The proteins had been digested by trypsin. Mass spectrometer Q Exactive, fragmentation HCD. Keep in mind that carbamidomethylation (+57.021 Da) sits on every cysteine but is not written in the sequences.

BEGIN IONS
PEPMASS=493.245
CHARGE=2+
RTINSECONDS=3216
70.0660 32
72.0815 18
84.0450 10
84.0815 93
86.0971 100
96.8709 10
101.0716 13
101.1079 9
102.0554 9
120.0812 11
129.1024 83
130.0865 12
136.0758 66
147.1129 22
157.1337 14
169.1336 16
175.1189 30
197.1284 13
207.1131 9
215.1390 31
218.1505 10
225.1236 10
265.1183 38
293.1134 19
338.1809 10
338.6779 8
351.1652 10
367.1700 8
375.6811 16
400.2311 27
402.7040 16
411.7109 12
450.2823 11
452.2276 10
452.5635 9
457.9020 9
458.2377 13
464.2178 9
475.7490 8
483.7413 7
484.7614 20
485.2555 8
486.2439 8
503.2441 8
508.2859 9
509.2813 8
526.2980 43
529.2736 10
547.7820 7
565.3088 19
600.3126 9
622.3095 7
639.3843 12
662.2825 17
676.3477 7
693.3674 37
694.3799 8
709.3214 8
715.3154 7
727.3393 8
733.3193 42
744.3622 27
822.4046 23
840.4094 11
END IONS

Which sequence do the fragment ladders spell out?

With m/z 493.245 and charge 2+, the precursor has a neutral mass of 984.475 Da.

With water plus a proton (19.018) as the starting point, the y ladder from the C-terminus reads:
y1 175.1189: +156.1011 = R
y3 450.2823: +275.1634 = a gap that may be F + K (this step gives no order)
y4 565.3088: +115.0265 = D
y5 693.3674: +128.0586 = Q
y6 822.4046: +129.0372 = E
Between the last y ion and the whole peptide (MH+): 163.08 = Y

Partial sequence: YEQD[275.1634]R.

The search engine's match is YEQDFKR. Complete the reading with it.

275.1634 Da is FK, whose residues add up to 275.163.
Calculated mass 984.466 Da; observed 984.475 Da.

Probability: 0.90
Fragment annotation:
  84.0450 Imm-E-H2O
  84.0815 Imm-K-NH3
  101.0716 Imm-Q
  101.1079 Imm-K
  102.0554 Imm-E
  120.0812 Imm-F
  136.0758 Imm-Y
  175.1189 y1+
  265.1183 a2+
  293.1134 b2+
  338.1809 y5-H2O++
  338.6779 y5-NH3++
  402.7040 y6-H2O++
  411.7109 y6++
  450.2823 y3+
  565.3088 y4+
  676.3477 y5-NH3+
  693.3674 y5+
  822.4046 y6+